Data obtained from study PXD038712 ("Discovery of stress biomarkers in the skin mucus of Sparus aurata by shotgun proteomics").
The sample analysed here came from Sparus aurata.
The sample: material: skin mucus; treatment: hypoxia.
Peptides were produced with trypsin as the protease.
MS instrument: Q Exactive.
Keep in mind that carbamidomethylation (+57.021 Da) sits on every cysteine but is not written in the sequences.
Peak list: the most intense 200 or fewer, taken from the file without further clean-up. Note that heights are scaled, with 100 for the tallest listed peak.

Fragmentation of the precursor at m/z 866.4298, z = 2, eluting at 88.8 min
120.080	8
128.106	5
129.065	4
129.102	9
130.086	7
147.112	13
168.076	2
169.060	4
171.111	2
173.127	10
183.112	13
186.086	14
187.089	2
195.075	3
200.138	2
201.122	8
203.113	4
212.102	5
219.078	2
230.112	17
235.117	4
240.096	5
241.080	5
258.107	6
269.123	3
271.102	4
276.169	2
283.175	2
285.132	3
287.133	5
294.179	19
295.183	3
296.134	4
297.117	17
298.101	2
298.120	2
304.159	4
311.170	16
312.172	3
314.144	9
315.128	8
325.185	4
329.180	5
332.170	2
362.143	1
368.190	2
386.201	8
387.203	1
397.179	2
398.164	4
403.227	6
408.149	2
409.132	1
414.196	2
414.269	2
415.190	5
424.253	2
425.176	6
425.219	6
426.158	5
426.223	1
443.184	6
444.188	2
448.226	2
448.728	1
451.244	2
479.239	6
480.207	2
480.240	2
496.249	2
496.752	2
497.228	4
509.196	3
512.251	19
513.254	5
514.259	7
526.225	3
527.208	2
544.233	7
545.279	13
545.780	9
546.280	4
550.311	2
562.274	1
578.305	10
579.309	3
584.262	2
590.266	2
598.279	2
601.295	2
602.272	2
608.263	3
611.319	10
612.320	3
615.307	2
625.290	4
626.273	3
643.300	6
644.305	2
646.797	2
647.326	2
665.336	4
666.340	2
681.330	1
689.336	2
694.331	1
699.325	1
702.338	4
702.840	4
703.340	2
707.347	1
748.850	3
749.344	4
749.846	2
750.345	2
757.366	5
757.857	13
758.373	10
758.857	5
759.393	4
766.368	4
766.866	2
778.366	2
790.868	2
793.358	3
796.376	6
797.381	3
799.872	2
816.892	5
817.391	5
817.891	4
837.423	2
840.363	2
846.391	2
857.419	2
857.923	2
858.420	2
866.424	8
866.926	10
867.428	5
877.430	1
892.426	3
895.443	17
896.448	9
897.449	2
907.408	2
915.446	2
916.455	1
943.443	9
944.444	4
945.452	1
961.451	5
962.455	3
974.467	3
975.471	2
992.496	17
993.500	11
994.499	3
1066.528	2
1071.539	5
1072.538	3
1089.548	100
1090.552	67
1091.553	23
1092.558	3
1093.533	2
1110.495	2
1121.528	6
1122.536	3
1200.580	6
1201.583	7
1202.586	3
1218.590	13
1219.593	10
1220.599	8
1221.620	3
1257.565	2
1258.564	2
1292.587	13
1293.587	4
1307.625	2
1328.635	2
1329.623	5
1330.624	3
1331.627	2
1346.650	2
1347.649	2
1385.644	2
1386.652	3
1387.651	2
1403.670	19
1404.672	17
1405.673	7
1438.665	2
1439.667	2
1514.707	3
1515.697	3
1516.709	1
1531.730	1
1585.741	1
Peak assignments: y1 +K (147.11), y2 +F (294.18), y3 +M (425.22), y4 +S (512.25), y5 +V (611.32), y7 +HF (895.44), y7++ (448.23), y8 +P (992.50), y9 +P (1089.55), y9++ (545.28), y10 +E (1218.59), y11 +Q (1346.65), y12 +G (1403.67), y12++ (702.34), y13 +Q (1531.73), y13++ (766.37), y14++ +T (816.89), b2 +VT (201.12), b3 +Q (329.18), b4 +G (386.20), b5 +Q (514.26), b6 +E (643.30), b9 +PPH (974.47), b10 +F (1121.53), b12 +VS (1307.63), b13 +M (1438.67), b14 +F (1585.74), y1-H2O (129.10), y1-NH3 (130.09), y2-H2O (276.17), y7-H2O (877.43), y9-H2O (1071.54), y10-H2O (1200.58), y11-H2O (1328.64), y11-NH3 (1329.62), y12-NH3 (1386.65), y13-NH3 (1514.71), y13-H2O++ (757.37), y13-NH3++ (757.86), b2-H2O (183.11), b3-H2O (311.17), b4-H2O (368.19), b5-H2O (496.25), b5-NH3 (497.23), b6-H2O (625.29), b6-NH3 (626.27), a2 (173.13), a6 (615.31), a10 (1093.53), parent-H2O++ (857.42), parent++ (866.42), internal QG (186.09), internal TQ-H2O (212.10), internal SM (219.08), internal TQ (230.11), internal PH (235.12), internal QE-H2O (240.10), internal QE (258.11), internal TQG-H2O (269.12), internal HF (285.13), internal TQG (287.13), internal GQE-H2O (297.12), internal QGQ (314.14), internal GQE (315.13), internal PPH (332.17), internal TQGQ (415.19), internal QGQE (443.18), internal PPHF (479.24), internal PPHFV (578.31), internal PPHFVS (665.34), internal PHFVSM (699.33), imm. F (120.08), internal QG iso1 (187.09), y2 iso1 (295.18), internal GQE-H2O iso1 (298.12), b3-H2O iso1 (312.17), b4 iso1 (387.20), y3 iso1 (426.22), internal QGQE iso1 (444.19), y7++ iso1 (448.73), internal PPHF iso1 (480.24), y4 iso1 (513.25), y9++ iso1 (545.78), y9++ iso2 (546.28), internal PPHFV iso1 (579.31), y5 iso1 (612.32), b6 iso1 (644.31), internal PPHFVS iso1 (666.34), y12++ iso1 (702.84), y12++ iso2 (703.34), y13++ iso1 (766.87), y14++ iso1 (817.39), y14++ iso2 (817.89), parent-H2O++ iso1 (857.92), parent-H2O++ iso2 (858.42), parent++ iso1 (866.93), parent++ iso2 (867.43), y7 iso1 (896.45), y7 iso2 (897.45), b9 iso1 (975.47), y8 iso1 (993.50), y8 iso2 (994.50), y9-H2O iso1 (1072.54), y9 iso1 (1090.55), y9 iso2 (1091.55), y9 iso3 (1092.56), b10 iso1 (1122.54), y10-H2O iso1 (1201.58), y10-H2O iso2 (1202.59), y10 iso1 (1219.59), y10 iso2 (1220.60), y11-NH3 iso1 (1330.62), y11-NH3 iso2 (1331.63), y11 iso1 (1347.65), y12-NH3 iso1 (1387.65), y12 iso1 (1404.67), y12 iso2 (1405.67), b13 iso1 (1439.67)
First choice: VTQGQEPPHFVSMFK, 99%
Molecular formula: C79H118N20O22S
Theoretical neutral mass: 1730.8450 Da
Mass error: +0.0 ppm
Backbone bonds with an ion: 14 of 14
Protein match: Scinderin like a (scinla, A0A671V506)
Protein's organism: Sparus aurata
Neutral mass: 1730.845 Da